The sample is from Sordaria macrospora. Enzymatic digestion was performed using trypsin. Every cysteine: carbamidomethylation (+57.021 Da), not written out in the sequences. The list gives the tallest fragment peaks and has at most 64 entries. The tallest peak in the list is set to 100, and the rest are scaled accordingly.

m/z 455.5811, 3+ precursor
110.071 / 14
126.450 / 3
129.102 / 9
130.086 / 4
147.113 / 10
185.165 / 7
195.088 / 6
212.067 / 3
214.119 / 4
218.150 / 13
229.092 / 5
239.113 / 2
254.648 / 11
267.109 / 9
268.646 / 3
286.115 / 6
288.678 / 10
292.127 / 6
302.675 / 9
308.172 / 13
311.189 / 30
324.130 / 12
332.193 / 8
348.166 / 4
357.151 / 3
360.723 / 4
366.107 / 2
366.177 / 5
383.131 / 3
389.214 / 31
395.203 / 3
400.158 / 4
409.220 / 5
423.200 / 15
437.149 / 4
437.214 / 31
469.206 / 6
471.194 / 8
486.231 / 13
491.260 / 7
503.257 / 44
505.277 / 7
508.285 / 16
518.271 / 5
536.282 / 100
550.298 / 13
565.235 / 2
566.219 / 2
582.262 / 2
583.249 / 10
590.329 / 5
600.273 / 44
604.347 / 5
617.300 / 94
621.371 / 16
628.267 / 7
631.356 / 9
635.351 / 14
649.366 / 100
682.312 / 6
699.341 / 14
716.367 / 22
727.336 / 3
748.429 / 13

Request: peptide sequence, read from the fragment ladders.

The precursor's neutral mass is 1363.721 Da, given m/z 455.5811 and charge 3+.

y ladder as read from the C-terminus, with water plus a proton (19.018) as the base:
y1 147.113: +128.095 = K
y2 218.150: +71.037 = A
y3 332.193: +114.043 = N
y4 389.214: +57.021 = G
y5 503.257: +114.043 = N
y6 617.300: +114.043 = N
y7 716.367: +99.067 = V
Remainder from the last y ion to MH+: 648.36 = a stretch that the mass alone does not identify

We read the b series from the N-terminus, starting from a proton (1.007):
b? 308.172: +307.165 = a stretch that the mass alone does not identify
b? 437.214: +129.042 = E
b? 536.282: +99.068 = V
b? 649.366: +113.084 = L/I
b? 748.429: +99.063 = V

Partial sequence: (307.165 Da)EVLVNNGNAK. I and L are not distinguished.

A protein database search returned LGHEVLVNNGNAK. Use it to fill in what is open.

Gap 307.165 -> LGH (307.164)
Its calculated mass is 1363.721 Da, and the precursor gives 1363.721.

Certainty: very strong, 99%
Ions assigned: y1 147.113 | y2 218.150 | y3 332.193 | y4 389.214 | y5 503.257 | y6 617.300 | y7 716.367 | b3 308.172 | b4 437.214 | b5 536.282 | b5++ 268.646 | b6 649.366 | b7 748.429 | y1-H2O 129.102 | y1-NH3 130.086 | y5-NH3 486.231 | y6-NH3 600.273 | y7-NH3 699.341 | b5-H2O 518.271 | b6-H2O 631.356 | a4 409.220 | a5 508.285 | a6 621.371 | GH internal 195.088 | VN internal 214.119 | NN internal 229.092 | HE-CO internal 239.113 | HE internal 267.109 | NNG internal 286.115 | GHE internal 324.130 | HEV-H2O internal 348.166 | NGNA internal 357.151 | HEV internal 366.177 | NNGN internal 400.158 | GHEV internal 423.200 | imm(H) 110.071